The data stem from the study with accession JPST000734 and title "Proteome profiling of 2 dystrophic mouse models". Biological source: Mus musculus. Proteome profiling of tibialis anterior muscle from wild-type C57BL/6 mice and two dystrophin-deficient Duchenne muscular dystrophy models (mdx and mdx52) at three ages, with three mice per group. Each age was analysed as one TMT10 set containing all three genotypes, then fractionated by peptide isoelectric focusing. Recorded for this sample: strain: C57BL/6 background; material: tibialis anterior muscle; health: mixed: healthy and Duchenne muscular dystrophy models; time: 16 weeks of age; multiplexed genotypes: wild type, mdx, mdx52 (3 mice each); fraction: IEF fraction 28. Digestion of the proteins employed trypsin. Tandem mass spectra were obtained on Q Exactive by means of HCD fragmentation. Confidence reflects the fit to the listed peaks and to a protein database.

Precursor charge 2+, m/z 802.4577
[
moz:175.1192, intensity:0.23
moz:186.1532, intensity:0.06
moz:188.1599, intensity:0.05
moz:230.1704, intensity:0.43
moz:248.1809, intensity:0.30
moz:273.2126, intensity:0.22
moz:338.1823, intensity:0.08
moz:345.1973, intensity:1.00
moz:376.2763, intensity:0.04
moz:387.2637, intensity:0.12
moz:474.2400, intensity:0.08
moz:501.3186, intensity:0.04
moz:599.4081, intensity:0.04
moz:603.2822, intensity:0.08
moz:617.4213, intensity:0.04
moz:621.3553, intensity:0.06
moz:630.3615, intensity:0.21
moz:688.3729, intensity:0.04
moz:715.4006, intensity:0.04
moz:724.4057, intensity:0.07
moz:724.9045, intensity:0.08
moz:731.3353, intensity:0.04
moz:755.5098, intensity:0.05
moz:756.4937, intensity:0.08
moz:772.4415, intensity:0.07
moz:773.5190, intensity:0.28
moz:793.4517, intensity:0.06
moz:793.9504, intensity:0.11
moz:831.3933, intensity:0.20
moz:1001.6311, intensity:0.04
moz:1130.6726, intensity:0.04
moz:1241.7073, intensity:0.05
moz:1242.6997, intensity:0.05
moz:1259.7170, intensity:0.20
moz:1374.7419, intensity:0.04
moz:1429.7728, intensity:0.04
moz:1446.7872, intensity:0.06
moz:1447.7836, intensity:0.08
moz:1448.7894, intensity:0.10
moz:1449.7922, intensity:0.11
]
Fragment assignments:
175.1192: y1
230.1704: whole tag
345.1973: b1
387.2637: y4(2+)
474.2400: b2
501.3186: y6(2+)
599.4081: int QLK(+229.16)
603.2822: b3
621.3553: y8-H2O(2+)
630.3615: y8(2+)
715.4006: b8(2+)
755.5098: y4-H2O
756.4937: y4-NH3
773.5190: y4
793.4517: parent-H2O(2+)
793.9504: parent-NH3(2+)
831.3933: b5
1001.6311: y6
1130.6726: y7
1241.7073: y8-H2O
1242.6997: y8-NH3
1259.7170: y8
Putative peptide: (+229.16)-DEEIDQLK(+229.16)R (prob. 99%)
Modifications: a TMT 6/10/11-plex tag on the N-terminus and a TMT 6/10/11-plex tag on K8
Calculated mass: 1602.8983 Da
Matched intensity: 69%
Cleavages seen: 5 of 8
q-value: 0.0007
Neutral mass: 1602.901 Da
Order not fixed by the main ion series: I4-D5, Q6-K8